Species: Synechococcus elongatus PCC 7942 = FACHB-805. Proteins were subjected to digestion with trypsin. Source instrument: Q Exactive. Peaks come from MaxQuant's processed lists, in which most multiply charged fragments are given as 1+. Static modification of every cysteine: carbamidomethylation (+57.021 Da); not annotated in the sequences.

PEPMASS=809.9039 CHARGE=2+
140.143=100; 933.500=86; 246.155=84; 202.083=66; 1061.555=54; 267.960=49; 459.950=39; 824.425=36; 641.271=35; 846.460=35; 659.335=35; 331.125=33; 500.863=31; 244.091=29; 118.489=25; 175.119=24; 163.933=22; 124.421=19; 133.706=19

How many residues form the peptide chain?
Residues: 15.

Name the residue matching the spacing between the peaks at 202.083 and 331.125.
For a gap of 129.042, the match is glutamate (E), with residue mass 129.043.

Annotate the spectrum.
y1: 175.119
b2: 202.083
int EN: 244.091
y2: 246.155
b3: 331.125
y8: 846.460
y9: 933.500
y10: 1061.555

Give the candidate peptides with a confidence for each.
NSENIQSSLTVAEAR
Estimated probability: 99%

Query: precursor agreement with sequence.
Taking 809.9052 as the calculated m/z, the error equals -1.6 ppm.

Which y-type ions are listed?
y1, y2, y8, y9 and y10.